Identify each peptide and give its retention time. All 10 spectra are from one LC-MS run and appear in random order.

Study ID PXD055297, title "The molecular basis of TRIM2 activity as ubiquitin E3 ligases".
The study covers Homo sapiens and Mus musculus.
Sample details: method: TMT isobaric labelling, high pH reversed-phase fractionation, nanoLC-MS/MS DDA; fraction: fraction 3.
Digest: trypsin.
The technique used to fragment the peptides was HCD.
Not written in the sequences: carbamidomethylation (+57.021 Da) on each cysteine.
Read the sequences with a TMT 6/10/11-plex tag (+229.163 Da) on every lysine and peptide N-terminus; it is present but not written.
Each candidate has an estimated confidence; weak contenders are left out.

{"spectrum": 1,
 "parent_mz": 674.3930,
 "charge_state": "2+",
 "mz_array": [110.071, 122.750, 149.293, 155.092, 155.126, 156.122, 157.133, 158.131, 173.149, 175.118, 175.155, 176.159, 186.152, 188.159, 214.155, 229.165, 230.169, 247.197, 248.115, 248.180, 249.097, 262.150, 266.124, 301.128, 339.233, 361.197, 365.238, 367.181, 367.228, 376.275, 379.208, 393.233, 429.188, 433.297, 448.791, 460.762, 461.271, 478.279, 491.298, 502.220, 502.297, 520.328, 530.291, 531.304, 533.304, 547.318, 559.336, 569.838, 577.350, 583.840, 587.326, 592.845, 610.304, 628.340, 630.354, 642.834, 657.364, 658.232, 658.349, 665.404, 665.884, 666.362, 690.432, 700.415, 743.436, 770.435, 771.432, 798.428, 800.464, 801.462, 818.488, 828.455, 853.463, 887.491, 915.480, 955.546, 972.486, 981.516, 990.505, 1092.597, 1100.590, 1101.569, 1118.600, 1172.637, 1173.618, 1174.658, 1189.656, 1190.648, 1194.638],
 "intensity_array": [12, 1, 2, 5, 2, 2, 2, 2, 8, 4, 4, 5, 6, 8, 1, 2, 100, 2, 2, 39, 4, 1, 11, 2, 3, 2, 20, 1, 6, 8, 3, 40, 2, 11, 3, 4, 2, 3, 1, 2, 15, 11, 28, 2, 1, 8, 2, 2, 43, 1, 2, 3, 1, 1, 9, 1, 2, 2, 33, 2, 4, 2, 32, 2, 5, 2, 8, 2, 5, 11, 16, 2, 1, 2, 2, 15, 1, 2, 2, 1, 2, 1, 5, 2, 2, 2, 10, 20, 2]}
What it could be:
  YHQIGSGK (near certain, 99%)
Labelled peaks: 230.17 -> tag ion, 577.35 -> y4, 393.23 -> b1, 658.35 -> b3, 690.43 -> y5, 530.29 -> b2, 365.24 -> a1, 818.49 -> y6, 955.55 -> y7, 502.30 -> a2, 110.07 -> imm H, 266.12 -> int(HQ), 801.46 -> y6-NH3, 433.30 -> y2, 520.33 -> y3, 630.35 -> a3, 771.43 -> b4, 376.28 -> y1, 743.44 -> a4, 800.46 -> a5, 665.88 -> parent-NH3^2, 478.28 -> y7^2, 379.21 -> int(HQI), 828.46 -> b5, 887.49 -> a6, 915.48 -> b6, 559.34 -> y4-H2O
Retention time: 20.4 min

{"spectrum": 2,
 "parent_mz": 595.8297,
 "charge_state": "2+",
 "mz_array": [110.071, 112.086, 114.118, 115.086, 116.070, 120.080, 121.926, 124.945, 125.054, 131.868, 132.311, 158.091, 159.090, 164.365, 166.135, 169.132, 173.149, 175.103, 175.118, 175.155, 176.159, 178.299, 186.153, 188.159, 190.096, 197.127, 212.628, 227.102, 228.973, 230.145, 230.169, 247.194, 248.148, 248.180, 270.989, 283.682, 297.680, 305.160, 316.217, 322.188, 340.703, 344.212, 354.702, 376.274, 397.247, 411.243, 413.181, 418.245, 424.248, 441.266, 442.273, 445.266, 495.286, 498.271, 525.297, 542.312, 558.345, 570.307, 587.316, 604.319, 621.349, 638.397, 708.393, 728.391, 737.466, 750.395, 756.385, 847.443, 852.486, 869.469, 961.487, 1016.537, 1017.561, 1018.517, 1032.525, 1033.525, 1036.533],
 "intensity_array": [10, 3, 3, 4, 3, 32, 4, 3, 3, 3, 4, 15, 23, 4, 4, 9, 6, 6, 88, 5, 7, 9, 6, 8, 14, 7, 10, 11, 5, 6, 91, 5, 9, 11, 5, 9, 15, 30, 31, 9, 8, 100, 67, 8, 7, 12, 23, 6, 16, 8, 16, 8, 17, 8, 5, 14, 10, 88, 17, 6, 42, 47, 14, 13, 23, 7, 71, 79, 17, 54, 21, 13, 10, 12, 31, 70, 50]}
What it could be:
  NPEWLFR (near certain, 99%)
Labelled peaks: 344.21 -> b1, 230.17 -> tag ion, 175.12 -> y1, 570.31 -> b3, 847.44 -> y6, 756.39 -> b4, 869.47 -> b5, 621.35 -> y4, 120.08 -> imm F, 316.22 -> a1, 305.16 -> y2-NH3, 413.18 -> int(PEW), 159.09 -> imm W, 587.32 -> parent-NH3^2, 158.09 -> y1-NH3, 542.31 -> a3, 728.39 -> a4, 1016.54 -> b6, 227.10 -> int(PE), 322.19 -> y2, 441.27 -> b2, 750.40 -> y5, 418.25 -> y3-NH3, 604.32 -> y4-NH3, 112.09 -> imm R-NH3
Probably co-isolated: GHAVNLLDVPVPVAR (3+), giving 424.25 -> b2, 442.27 -> y4, 495.29 -> b3, 638.40 -> y6, 708.39 -> b5, 737.47 -> y7, 852.49 -> y8
Retention time: 69.3 min

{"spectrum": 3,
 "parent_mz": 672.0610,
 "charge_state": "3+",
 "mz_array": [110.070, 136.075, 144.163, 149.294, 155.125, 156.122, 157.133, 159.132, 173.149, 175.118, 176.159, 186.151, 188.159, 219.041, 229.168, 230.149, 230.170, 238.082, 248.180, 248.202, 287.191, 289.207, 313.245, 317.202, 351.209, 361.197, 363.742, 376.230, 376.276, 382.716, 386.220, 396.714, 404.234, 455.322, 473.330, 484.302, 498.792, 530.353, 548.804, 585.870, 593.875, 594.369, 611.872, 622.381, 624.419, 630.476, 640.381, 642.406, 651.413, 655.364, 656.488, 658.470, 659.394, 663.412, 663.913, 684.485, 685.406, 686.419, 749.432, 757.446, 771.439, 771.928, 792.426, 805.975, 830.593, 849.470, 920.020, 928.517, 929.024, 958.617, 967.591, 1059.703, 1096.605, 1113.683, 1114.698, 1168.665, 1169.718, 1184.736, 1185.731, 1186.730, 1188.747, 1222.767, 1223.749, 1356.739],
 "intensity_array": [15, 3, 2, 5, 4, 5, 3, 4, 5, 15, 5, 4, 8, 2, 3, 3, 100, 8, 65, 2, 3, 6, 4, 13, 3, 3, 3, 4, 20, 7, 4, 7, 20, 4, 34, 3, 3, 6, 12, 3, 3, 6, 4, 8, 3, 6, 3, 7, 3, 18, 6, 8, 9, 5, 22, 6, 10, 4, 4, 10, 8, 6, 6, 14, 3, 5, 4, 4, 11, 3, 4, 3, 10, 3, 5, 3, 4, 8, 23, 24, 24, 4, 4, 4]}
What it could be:
  SSPPGHYTQKPK (near certain, 99%)
Labelled peaks: 230.17 -> tag ion, 473.33 -> y2, 404.23 -> b2, 376.28 -> y1, 655.36 -> b5, 110.07 -> imm H, 805.98 -> y10^2, 317.20 -> b1, 757.45 -> y9^2, 771.44 -> b10^2, 396.71 -> b6^2, 530.35 -> y5^2, 289.21 -> a1, 792.43 -> b6, 611.87 -> y6^2, 455.32 -> y2-H2O, 1222.77 -> y6, 386.22 -> b2-H2O, 1059.70 -> y5, 830.59 -> y3, 136.08 -> imm Y
Retention time: 20.0 min

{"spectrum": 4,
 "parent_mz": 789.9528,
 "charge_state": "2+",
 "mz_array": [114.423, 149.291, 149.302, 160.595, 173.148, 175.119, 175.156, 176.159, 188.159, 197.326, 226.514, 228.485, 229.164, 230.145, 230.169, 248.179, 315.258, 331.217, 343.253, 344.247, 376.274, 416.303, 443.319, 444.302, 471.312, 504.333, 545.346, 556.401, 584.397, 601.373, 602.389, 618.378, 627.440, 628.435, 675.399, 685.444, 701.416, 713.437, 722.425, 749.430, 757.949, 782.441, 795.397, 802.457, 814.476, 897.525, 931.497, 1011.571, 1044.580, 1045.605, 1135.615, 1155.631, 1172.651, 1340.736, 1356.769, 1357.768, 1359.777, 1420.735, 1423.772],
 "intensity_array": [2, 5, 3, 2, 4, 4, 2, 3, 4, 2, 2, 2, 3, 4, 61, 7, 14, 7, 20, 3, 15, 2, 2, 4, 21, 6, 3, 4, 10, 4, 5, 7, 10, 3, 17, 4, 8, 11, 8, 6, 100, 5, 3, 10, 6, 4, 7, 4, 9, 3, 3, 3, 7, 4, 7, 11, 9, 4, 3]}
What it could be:
  LQLETM[Oxidation]NQK (near certain, 99%)
Labelled peaks: 757.95 -> parent-CH4SO^2, 230.17 -> tag ion, 471.31 -> b2, 343.25 -> b1, 376.27 -> y1, 315.26 -> a1, 713.44 -> b4, 802.46 -> y5-CH4SO, 584.40 -> b3, 1044.58 -> y7-CH4SO, 701.42 -> y4-CH4SO, 931.50 -> y6-CH4SO, 618.38 -> y3, 1172.65 -> y8-CH4SO, 504.33 -> y2, 685.44 -> a4, 556.40 -> a3, 897.53 -> b6-CH4SO, 443.32 -> a2
Retention time: 44.0 min

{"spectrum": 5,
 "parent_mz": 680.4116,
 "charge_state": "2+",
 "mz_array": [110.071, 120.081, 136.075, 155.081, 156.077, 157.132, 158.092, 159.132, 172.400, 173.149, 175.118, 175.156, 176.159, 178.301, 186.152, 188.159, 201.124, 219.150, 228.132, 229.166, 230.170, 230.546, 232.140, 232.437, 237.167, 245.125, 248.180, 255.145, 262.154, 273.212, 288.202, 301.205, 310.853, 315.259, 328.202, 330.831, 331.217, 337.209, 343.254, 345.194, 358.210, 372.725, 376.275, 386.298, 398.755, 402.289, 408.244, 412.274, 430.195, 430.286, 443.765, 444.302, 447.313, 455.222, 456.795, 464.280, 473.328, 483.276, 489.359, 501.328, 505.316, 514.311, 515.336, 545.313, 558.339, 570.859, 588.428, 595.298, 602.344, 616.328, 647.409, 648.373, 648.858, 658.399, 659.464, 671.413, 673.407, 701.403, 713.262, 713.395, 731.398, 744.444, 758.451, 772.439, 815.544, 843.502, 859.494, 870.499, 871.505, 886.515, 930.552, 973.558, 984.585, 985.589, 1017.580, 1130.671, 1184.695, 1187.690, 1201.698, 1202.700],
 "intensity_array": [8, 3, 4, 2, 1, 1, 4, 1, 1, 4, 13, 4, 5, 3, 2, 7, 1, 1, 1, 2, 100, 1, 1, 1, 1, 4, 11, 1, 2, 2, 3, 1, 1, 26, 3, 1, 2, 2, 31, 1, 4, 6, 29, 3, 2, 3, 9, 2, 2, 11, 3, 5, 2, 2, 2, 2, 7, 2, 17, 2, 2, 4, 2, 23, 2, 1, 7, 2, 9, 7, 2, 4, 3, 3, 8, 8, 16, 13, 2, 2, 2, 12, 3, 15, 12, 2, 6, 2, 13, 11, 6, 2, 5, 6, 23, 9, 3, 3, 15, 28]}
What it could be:
  ISATAAAAVLSR (near certain, 99%)
Labelled peaks: 230.17 -> tag ion, 343.25 -> b1, 315.26 -> a1, 1017.58 -> y11, 673.41 -> b5, 175.12 -> y1, 744.44 -> b6, 886.52 -> b8, 430.29 -> b2, 671.41 -> parent-H2O^2, 473.33 -> a3, 985.59 -> b9, 859.49 -> y9, 358.21 -> y3-NH3, 158.09 -> y1-NH3, 245.13 -> y2-NH3, 402.29 -> a2, 758.45 -> y8, 501.33 -> b3, 412.27 -> b2-H2O, 262.15 -> y2
Retention time: 63.6 min

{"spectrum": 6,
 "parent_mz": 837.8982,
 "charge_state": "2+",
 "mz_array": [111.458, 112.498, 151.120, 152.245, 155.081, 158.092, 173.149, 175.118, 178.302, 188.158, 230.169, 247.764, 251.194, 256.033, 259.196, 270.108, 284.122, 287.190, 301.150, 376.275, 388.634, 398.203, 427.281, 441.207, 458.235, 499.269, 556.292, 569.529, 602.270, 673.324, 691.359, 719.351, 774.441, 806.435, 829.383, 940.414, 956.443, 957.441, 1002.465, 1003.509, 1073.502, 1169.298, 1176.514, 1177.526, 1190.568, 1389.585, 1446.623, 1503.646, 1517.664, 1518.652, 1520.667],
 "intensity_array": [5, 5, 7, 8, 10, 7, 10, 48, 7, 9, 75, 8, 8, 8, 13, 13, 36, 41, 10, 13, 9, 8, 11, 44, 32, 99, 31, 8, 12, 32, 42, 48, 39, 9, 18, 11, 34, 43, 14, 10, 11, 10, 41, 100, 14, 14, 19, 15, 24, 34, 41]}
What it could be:
  GPDGYPGEAGSPGER (near certain, 99%)
Labelled peaks: 499.27 -> b3, 230.17 -> tag ion, 175.12 -> y1, 719.35 -> b5, 441.21 -> y4-NH3, 691.36 -> a5, 287.19 -> b1, 1176.51 -> y12, 284.12 -> int(PGE), 956.44 -> y10, 458.24 -> y4, 673.32 -> y7, 556.29 -> b4, 829.38 -> parent-NH3^2, 1002.47 -> b8, 259.20 -> a1, 270.11 -> int(PDG), 1073.50 -> b9, 155.08 -> int(PG), 158.09 -> y1-NH3
Retention time: 26.7 min

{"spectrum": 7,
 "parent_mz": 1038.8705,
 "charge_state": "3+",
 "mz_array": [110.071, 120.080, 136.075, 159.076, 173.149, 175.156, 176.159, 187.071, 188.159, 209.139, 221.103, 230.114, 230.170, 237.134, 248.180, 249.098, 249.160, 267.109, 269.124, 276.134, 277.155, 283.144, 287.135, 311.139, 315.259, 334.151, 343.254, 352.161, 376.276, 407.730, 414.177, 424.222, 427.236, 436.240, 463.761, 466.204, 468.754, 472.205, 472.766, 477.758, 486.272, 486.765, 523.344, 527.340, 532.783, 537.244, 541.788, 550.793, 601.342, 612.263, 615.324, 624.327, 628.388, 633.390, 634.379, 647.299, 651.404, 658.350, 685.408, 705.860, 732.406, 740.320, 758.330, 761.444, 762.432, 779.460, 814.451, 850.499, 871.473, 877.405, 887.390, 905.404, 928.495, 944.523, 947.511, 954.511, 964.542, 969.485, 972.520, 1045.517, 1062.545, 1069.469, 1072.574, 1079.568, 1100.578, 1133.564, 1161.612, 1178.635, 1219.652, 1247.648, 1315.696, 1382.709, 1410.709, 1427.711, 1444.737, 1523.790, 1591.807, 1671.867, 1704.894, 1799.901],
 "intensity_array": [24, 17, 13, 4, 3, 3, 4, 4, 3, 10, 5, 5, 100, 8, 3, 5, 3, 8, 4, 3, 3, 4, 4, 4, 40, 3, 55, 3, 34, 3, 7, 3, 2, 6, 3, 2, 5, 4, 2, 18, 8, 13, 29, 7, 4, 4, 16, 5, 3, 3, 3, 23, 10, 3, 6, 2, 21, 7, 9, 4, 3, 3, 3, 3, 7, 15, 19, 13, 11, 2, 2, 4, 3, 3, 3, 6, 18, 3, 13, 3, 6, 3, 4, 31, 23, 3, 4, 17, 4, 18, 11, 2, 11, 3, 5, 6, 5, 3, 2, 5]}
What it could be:
  LPSTGEGTQFYLFEHVDNAQQFK (near certain, 99%)
Labelled peaks: 230.17 -> tag ion, 343.25 -> b1, 315.26 -> a1, 376.28 -> y1, 1079.57 -> y7, 523.34 -> y2, 110.07 -> imm H, 1100.58 -> b9, 651.40 -> y3, 814.45 -> b6, 964.54 -> y6, 1247.65 -> b10, 1178.64 -> y8, 120.08 -> imm F, 779.46 -> y4, 850.50 -> y5, 972.52 -> b8, 136.08 -> imm Y, 871.47 -> b7, 1315.70 -> y9, 1410.71 -> b11, 628.39 -> b4, 209.14 -> int(HV-CO), 685.41 -> b5, 237.13 -> int(HV), 267.11 -> int(EH), 527.34 -> b3, 414.18 -> int(FEH), 762.43 -> y4-NH3, 658.35 -> y9^2, 634.38 -> y3-NH3, 1523.79 -> b12, 1062.55 -> y7-NH3, 954.51 -> b8-H2O, 1591.81 -> y11, 1799.90 -> b14, 1444.74 -> y10, 249.10 -> int(EH-H2O), 230.11 -> int(TQ), 472.21 -> int(PSTGE), 311.14 -> int(FY), 283.14 -> int(FY-CO), 269.12 -> int(GTQ-H2O), 187.07 -> int(GE), 287.14 -> int(GTQ), 1161.61 -> y8-NH3, 1219.65 -> a10, 159.08 -> int(TG), 947.51 -> y6-NH3, 276.13 -> int(QF), 352.16 -> int(HVD), 277.16 -> int(YL), 944.52 -> a8, 1427.71 -> y10-NH3, 424.22 -> int(FYL), 633.39 -> y3-H2O, 249.16 -> int(YL-CO), 1382.71 -> a11, 466.20 -> int(HVDN), 1704.89 -> y12
Retention time: 84.7 min

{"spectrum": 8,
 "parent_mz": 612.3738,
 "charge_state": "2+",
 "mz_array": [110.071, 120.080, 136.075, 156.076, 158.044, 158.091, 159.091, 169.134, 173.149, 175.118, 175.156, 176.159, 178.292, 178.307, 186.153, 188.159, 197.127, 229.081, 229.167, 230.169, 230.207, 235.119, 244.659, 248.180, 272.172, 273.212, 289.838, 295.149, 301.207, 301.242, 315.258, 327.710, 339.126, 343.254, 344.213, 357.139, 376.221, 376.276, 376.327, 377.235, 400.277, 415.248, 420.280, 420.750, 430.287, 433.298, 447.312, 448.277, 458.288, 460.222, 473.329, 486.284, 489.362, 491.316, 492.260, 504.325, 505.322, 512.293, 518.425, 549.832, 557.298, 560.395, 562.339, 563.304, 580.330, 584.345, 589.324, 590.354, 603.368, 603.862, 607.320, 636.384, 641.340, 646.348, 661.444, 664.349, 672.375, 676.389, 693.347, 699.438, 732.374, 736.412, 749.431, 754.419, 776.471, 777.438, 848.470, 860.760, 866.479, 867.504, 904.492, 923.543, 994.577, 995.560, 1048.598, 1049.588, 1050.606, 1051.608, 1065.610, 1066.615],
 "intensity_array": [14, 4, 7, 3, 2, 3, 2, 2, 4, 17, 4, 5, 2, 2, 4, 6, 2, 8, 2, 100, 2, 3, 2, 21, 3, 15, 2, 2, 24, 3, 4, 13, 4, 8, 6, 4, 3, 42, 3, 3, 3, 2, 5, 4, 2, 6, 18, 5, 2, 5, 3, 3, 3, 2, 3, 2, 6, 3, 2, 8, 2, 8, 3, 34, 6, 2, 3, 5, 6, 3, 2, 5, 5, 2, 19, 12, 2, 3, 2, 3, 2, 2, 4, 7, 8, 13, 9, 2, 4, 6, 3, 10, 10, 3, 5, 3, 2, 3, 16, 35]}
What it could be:
  AFDTLAK (near certain, 99%)
Labelled peaks: 230.17 -> tag ion, 376.28 -> y1, 563.30 -> b3, 301.21 -> b1, 661.44 -> y4, 447.31 -> y2, 273.21 -> a1, 777.44 -> b5, 664.35 -> b4, 923.54 -> y6, 848.47 -> b6, 560.40 -> y3, 776.47 -> y5, 603.37 -> parent-H2O^2, 448.28 -> b2, 420.28 -> a2, 120.08 -> imm F, 603.86 -> parent-NH3^2, 430.29 -> y2-NH3
Retention time: 53.6 min

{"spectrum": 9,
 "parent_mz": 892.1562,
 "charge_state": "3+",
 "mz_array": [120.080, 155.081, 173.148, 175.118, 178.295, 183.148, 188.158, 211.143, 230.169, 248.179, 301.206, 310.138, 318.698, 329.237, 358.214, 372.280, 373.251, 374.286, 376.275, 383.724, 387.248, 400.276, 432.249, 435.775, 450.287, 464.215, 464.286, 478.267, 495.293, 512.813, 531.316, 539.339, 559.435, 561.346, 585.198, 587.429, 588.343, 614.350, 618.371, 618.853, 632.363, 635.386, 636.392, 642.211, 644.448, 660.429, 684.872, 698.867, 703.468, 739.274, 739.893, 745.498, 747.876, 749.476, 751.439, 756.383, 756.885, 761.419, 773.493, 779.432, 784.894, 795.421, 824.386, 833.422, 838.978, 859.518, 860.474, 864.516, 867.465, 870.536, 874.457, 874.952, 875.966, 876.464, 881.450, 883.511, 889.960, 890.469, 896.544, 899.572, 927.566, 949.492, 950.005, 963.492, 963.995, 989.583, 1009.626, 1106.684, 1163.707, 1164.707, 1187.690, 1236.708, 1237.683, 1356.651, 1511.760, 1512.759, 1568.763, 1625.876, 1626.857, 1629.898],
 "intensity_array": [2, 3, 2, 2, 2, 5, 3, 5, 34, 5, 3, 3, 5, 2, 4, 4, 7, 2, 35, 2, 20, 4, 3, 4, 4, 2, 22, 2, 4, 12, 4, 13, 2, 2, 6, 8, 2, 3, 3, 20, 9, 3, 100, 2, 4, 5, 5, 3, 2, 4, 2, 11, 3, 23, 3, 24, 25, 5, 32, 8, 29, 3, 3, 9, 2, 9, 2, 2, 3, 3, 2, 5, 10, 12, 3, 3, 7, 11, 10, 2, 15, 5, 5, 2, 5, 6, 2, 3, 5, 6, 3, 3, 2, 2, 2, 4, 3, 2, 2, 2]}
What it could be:
  KGEPGPPDCDGPLFLPYK (near certain, 99%)
Labelled peaks: 636.39 -> y3, 376.28 -> y1, 230.17 -> tag ion, 773.49 -> b3, 784.89 -> b11^2, 756.89 -> b10^2 13C, 756.38 -> b10^2, 749.48 -> y4, 464.29 -> b5^2, 387.25 -> b3^2, 618.85 -> b8^2, 927.57 -> b5, 539.34 -> y2, 512.81 -> b6^2, 890.47 -> b13^2 13C, 745.50 -> a3, 896.54 -> y5, 833.42 -> b12^2, 587.43 -> b1, 889.96 -> b13^2, 1164.71 -> y8 13C, 585.20 -> int(PPDCD), 183.15 -> int(PL-CO), 1163.71 -> y8, 318.70 -> y3^2, 211.14 -> int(PL), 435.78 -> b4^2, 358.21 -> int(PLF), 644.45 -> b2, 1512.76 -> b10 13C, 698.87 -> b9^2, 870.54 -> b4, 1568.76 -> b11, 155.08 -> int(PG), 747.88 -> b10-NH3^2, 1236.71 -> b8, 881.45 -> b13-NH3^2, 1106.68 -> y7, 310.14 -> int(PPD), 1511.76 -> b10, 120.08 -> imm F, 559.44 -> a1, 464.22 -> int(PGPPD), 874.46 -> y13^2, 899.57 -> a5, 561.35 -> b7^2, 963.49 -> b14^2, 1009.63 -> y6
Retention time: 72.2 min

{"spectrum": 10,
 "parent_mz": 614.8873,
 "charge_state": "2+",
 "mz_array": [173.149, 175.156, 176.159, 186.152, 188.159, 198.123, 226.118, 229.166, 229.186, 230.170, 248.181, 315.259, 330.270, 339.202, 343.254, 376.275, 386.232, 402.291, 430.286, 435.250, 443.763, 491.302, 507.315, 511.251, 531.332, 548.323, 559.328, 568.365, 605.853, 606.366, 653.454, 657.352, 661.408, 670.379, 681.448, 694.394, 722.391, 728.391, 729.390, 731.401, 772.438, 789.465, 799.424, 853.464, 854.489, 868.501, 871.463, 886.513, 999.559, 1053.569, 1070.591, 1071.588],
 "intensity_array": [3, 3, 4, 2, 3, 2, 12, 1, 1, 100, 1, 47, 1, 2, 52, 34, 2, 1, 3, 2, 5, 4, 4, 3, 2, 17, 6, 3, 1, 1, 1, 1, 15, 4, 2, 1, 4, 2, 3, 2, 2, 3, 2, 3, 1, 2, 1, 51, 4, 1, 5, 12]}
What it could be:
  IPQIGDK (near certain, 99%)
Labelled peaks: 230.17 -> tag ion, 343.25 -> b1, 886.51 -> y6, 315.26 -> a1, 376.28 -> y1, 548.32 -> y3, 661.41 -> y4, 226.12 -> int(PQ), 443.76 -> y6^2, 491.30 -> y2, 789.47 -> y5, 568.37 -> b3, 511.25 -> int(PQIGD), 339.20 -> int(PQI), 772.44 -> y5-NH3, 198.12 -> int(PQ-CO), 681.45 -> b4, 435.25 -> y6-NH3^2, 868.50 -> y6-H2O, 386.23 -> y5-H2O^2, 653.45 -> a4
Retention time: 53.9 min